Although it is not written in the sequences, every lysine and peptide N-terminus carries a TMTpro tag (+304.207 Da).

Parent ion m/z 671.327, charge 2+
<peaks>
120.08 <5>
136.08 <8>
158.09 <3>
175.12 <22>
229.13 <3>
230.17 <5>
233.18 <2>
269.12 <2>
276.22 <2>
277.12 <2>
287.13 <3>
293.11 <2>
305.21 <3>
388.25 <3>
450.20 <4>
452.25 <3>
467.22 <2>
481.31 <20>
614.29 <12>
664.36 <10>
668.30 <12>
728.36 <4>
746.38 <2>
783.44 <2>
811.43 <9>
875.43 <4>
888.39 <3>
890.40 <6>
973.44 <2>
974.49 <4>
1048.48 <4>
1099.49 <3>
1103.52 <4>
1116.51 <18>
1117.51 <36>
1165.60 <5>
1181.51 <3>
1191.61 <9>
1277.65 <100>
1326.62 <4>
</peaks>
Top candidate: M[Oxidation]FEFYER (0.99)
Formula: C56[13C]7H89N11[15N]2O17S
Bond coverage: 4 of 6
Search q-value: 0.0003
Source protein: NADH dehydrogenase [ubiquinone] iron-sulfur protein 2, mitochondrial (Ndufs2, Q91WD5)
Location: 210-216
Species: Mus musculus
Order not fixed by the main ion series: F2-E3, Y5-E6
Peak annotations:
ion	m/z
immonium F	120.08
immonium Y	136.08
y1-NH3	158.09
y1	175.12
y2-NH3	287.13
cleaved tag	305.21
y3-NH3	450.20
b1	452.25
y3	467.22
y4	614.29
b3-CH4SO	664.36
b3	728.36
b4-CH4SO	811.43
b4	875.43
y6	890.40
b5-CH4SO	974.49

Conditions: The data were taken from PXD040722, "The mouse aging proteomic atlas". Source species: Mus musculus. Recorded for this sample: strain: C57BL/6J; genotype: wild type; mixed in run: ages 6, 15, 24 and 30 months. The protease here was trypsin. MS instrument: Orbitrap Fusion Lumos.